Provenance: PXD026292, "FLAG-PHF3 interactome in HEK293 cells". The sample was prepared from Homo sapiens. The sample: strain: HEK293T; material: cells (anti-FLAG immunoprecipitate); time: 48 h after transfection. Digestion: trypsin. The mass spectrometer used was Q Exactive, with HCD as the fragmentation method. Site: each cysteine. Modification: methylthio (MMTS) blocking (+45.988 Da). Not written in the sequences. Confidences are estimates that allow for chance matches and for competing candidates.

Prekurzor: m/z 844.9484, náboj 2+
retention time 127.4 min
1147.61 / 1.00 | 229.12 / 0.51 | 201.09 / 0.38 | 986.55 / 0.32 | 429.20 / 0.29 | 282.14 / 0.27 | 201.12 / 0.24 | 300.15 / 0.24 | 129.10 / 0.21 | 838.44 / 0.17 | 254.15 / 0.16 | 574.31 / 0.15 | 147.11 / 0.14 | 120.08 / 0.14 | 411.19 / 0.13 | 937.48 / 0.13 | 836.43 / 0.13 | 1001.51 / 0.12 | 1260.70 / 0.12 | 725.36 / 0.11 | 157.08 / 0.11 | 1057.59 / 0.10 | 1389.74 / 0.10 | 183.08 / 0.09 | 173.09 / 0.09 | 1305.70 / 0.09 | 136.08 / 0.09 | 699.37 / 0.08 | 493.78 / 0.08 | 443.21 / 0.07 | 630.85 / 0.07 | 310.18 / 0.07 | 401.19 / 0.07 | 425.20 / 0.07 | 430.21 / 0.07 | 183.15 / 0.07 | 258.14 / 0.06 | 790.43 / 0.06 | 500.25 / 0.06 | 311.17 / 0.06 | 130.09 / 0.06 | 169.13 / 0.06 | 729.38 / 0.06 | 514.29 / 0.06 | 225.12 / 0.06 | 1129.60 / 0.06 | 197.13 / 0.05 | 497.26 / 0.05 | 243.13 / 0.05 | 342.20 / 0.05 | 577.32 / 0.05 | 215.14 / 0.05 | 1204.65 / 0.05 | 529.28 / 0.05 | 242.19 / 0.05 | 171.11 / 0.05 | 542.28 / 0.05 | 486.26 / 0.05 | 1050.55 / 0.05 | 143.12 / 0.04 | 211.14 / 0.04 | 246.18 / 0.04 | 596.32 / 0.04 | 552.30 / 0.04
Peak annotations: 147.11 y1 +K, 310.18 y2 +Y, 552.30 y4 +EL, 699.37 y5 +F, 836.43 y6 +H, 937.48 y7 +T, 1050.55 y8 +L, 1147.61 y9 +P, 574.31 y9²⁺, 1260.70 y10 +L, 630.85 y10²⁺, 1389.74 y11 +E, 201.09 b2 +EA, 300.15 b3 +V, 429.20 b4 +E, 542.28 b5 +L, 129.10 y1-H2O, 130.09 y1-NH3, 1129.60 y9-H2O, 183.08 b2-H2O, 282.14 b3-H2O, 411.19 b4-H2O, 173.09 a2, 514.29 a5, 143.12 int. AV-CO, 171.11 int. AV, 183.15 int. LP-CO, 197.13 int. LT-H2O, 201.12 int. VE-CO, 211.14 int. LP, 215.14 int. LT, 225.12 int. EL-H2O, 229.12 int. VE, 243.13 int. EL, 342.20 int. VEL, 596.32 int. PLTHF, 725.36 int. PLTHFE, 120.08 F immonium, 136.08 Y immonium
Peptide: EAVELPLTHFELYK
ID confidence: 99%
Theoretical neutral mass: 1687.8821 Da
Error: +0.1 ppm
Cleavages seen: 11 of 13
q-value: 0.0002
From protein: 26S proteasome regulatory subunit 6B (PSMC4, P43686)
Residues: 179-192
Organism: Homo sapiens
Residues whose order the peaks leave open: E1-A2, E11-L12